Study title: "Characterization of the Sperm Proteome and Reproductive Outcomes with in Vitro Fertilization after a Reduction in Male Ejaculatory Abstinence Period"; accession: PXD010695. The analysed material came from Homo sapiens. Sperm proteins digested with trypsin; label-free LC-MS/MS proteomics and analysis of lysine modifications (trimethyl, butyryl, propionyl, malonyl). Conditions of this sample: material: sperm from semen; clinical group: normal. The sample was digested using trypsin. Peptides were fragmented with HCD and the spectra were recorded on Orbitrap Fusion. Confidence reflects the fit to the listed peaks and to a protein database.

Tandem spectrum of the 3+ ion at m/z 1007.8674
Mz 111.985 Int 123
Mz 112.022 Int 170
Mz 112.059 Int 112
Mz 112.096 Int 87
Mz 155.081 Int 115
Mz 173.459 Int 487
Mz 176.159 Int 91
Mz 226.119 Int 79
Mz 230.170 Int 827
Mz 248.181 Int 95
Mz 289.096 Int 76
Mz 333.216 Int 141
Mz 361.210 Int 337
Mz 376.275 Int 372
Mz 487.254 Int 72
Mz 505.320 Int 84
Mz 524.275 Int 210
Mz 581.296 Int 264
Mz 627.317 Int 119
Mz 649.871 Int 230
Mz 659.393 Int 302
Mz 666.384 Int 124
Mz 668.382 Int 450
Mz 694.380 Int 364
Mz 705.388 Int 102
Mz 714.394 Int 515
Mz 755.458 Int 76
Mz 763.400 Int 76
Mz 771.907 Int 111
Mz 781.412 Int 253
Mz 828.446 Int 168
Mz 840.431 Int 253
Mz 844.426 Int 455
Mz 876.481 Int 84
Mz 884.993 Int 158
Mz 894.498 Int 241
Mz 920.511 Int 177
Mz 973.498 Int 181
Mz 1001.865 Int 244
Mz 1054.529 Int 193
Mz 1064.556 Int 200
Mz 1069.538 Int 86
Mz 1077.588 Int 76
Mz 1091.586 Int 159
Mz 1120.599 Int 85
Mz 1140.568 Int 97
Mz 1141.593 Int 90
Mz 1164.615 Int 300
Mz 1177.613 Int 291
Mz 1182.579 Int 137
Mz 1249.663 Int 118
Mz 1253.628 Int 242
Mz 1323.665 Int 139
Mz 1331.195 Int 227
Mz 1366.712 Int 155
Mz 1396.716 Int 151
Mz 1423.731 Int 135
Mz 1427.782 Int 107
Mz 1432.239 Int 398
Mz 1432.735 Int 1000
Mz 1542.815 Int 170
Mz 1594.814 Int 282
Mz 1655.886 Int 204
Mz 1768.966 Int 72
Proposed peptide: (+229.16)-MYGISLC(+57.02)QAILDETK(+229.16)GDYEK(+229.16), 0.99
Elemental formula: C125[13C]12H220N27[15N]3O41S2 | Calculated monoisotopic mass: 3020.5807 Da | Precursor error: -0.1 ppm | Matched intensity: 65% | Backbone bonds with an ion: 17 of 19 | Protein match: Annexin A1 (ANXA1, P04083) | Protein positions: 318-337 | Organism: Homo sapiens | Observed mass: 3020.580 Da | Order taken from the database: T14-K15, G16-D17
Assigned peaks:
Mz 111.985 Int 123 <unknown>
Mz 112.022 Int 170 <unknown>
Mz 112.059 Int 112 <unknown>
Mz 112.096 Int 87 <unknown>
Mz 155.081 Int 115 <unknown>
Mz 173.459 Int 487 <unknown>
Mz 176.159 Int 91 <unknown>
Mz 226.119 Int 79 <unknown>
Mz 230.170 Int 827 <cleaved tag>
Mz 248.181 Int 95 <unknown>
Mz 289.096 Int 76 <internal C(+57.02)Q>
Mz 333.216 Int 141 <a1>
Mz 361.210 Int 337 <b1>
Mz 376.275 Int 372 <y1>
Mz 487.254 Int 72 <unknown>
Mz 505.320 Int 84 <y2>
Mz 524.275 Int 210 <b2>
Mz 581.296 Int 264 <b3>
Mz 627.317 Int 119 <unknown>
Mz 649.871 Int 230 <y7^2>
Mz 659.393 Int 302 <unknown>
Mz 666.384 Int 124 <a4>
Mz 668.382 Int 450 <y3>
Mz 694.380 Int 364 <b4>
Mz 705.388 Int 102 <y8-18^2>
Mz 714.394 Int 515 <y8^2>
Mz 755.458 Int 76 <unknown>
Mz 763.400 Int 76 <b5-18>
Mz 771.907 Int 111 <y9^2>
Mz 781.412 Int 253 <b5>
Mz 828.446 Int 168 <y10^2>
Mz 840.431 Int 253 <y5>
Mz 844.426 Int 455 <unknown>
Mz 876.481 Int 84 <b6-18>
Mz 884.993 Int 158 <y11^2>
Mz 894.498 Int 241 <b6>
Mz 920.511 Int 177 <y12^2>
Mz 973.498 Int 181 <unknown>
Mz 1001.865 Int 244 <prec-18^3>
Mz 1054.529 Int 193 <b7>
Mz 1064.556 Int 200 <y14^2>
Mz 1069.538 Int 86 <unknown>
Mz 1077.588 Int 76 <unknown>
Mz 1091.586 Int 159 <b15^2>
Mz 1120.599 Int 85 <unknown>
Mz 1140.568 Int 97 <unknown>
Mz 1141.593 Int 90 <unknown>
Mz 1164.615 Int 300 <y16^2>
Mz 1177.613 Int 291 <b17^2>
Mz 1182.579 Int 137 <b8>
Mz 1249.663 Int 118 <y18^2>
Mz 1253.628 Int 242 <b9>
Mz 1323.665 Int 139 <b19^2>
Mz 1331.195 Int 227 <y19^2>
Mz 1366.712 Int 155 <b10>
Mz 1396.716 Int 151 <unknown>
Mz 1423.731 Int 135 <unknown>
Mz 1427.782 Int 107 <y8>
Mz 1432.239 Int 398 <unknown>
Mz 1432.735 Int 1000 <unknown>
Mz 1542.815 Int 170 <y9>
Mz 1594.814 Int 282 <b12>
Mz 1655.886 Int 204 <y10>
Mz 1768.966 Int 72 <y11>